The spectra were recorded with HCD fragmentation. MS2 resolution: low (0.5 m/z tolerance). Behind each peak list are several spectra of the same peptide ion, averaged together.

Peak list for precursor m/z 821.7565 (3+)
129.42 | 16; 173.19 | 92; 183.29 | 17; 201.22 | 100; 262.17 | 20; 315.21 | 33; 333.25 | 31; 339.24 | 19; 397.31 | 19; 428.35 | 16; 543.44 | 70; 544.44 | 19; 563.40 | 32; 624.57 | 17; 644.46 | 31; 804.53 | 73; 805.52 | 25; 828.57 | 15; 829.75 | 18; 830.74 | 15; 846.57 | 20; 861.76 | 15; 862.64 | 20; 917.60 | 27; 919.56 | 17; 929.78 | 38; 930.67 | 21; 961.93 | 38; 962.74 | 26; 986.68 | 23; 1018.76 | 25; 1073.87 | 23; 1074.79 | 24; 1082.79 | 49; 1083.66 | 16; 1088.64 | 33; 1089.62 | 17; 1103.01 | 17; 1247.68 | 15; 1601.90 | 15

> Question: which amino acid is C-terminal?
Lysine (K).

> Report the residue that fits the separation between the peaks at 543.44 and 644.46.
The residue matching the gap of 101.02 is threonine (T), residue mass 101.05.

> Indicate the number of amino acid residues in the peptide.
Peptide length = 23 residues.

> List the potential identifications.
SLVPLQHSPSVTEGNIC(cam)TPIADK
How sure: 99%

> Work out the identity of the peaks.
[(262.17, "y2+"), (333.25, "y3+"), (543.44, "y5+"), (644.46, "y6+"), (804.53, "y7+"), (917.60, "y8+"), (1088.64, "y10+"), (1601.90, "y15+"), (1082.79, "y20++"), (201.22, "b2+"), (397.31, "b4+"), (862.64, "b8+"), (315.21, "y3-H2O+"), (428.35, "y4-H2O+"), (1073.87, "y20-H2O++"), (183.29, "b2-H2O+"), (173.19, "a2+"), (1018.76, "a10+"), (544.44, "y5+ 13C"), (805.52, "y7+ 13C"), (1089.62, "y10+ 13C")]

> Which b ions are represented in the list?
b2, b4 and b8.

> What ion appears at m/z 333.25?
m/z 333.25 is assigned as y3+, that is, the last 3 residues (ADK), charge 1+.